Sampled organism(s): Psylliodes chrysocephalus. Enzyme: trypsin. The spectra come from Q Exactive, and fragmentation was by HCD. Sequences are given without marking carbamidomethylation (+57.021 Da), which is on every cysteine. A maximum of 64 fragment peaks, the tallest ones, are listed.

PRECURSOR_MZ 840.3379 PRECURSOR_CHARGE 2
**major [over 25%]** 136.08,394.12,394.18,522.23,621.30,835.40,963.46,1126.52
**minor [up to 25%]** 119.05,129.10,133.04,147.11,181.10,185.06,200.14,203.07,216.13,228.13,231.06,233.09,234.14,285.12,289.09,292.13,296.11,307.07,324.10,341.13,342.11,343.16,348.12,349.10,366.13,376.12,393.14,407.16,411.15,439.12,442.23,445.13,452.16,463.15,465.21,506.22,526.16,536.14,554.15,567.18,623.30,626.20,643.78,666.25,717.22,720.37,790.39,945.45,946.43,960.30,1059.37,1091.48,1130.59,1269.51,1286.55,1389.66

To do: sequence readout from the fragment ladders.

The neutral mass is 1678.661 Da for the 2+ precursor at m/z 840.3379.

y series from the C-terminal end, starting value H2O + H+ (19.018):
y1 147.11: +128.09 = K
y2 234.14: +87.03 = S
y3 394.18: +160.04 = C(+57.02)
y4 465.21: +71.03 = A
y5 522.23: +57.02 = G
y6 621.30: +99.07 = V
y7 720.37: +99.07 = V
y8 835.40: +115.03 = D
y9 963.46: +128.06 = Q
y10 1126.52: +163.06 = Y
y11 1286.55: +160.03 = C(+57.02)
The last y ion falls 393.12 short of MH+, which corresponds to a gap (residues unknown)

b series from the N-terminal end, starting value H+ (1.007):
b2 231.06: +230.05 = perhaps D + D
b3 394.12: +163.06 = Y
b4 554.15: +160.03 = C(+57.02)
b5 717.22: +163.07 = Y
b7 960.30: +243.08 = possibly D + Q, or E + N
b8 1059.37: +99.07 = V

Reading, N- to C-terminus: (230.05 Da)YCYQDVVGACSK (unresolved stretches are given as masses).

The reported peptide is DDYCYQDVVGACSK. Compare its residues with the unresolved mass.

DD weighs 230.054, for the gap of 230.05.
Calculated mass 1678.660 Da; observed 1678.661 Da.

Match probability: 0.99
Assignments: y1-H2O+ 129.10, imm(C(cam)) 133.04, imm(Y) 136.08, y1+ 147.11, a2+ 203.07, y2-H2O+ 216.13, internal VGA 228.13, b2+ 231.06, y2+ 234.14, internal GAC 289.09, internal YQ 292.13, internal YC-CO 296.11, internal YC 324.10, internal QDV 343.16, a3+ 366.13, b3-H2O+ 376.12, b3+ 394.12, y3+ 394.18, internal YQD 407.16, internal QDVV 442.23, internal CYQ 452.16, y4+ 465.21, internal YQDV 506.22, y5+ 522.23, a4+ 526.16, b4-H2O+ 536.14, b4+ 554.15, internal CYQD 567.18, y6+ 621.30, y11++ 643.78, b5+ 717.22, y7+ 720.37, y8+ 835.40, y9-H2O+ 945.45, y9-NH3+ 946.43, b7+ 960.30, y9+ 963.46, b8+ 1059.37, y10+ 1126.52, y11-NH3+ 1269.51, y11+ 1286.55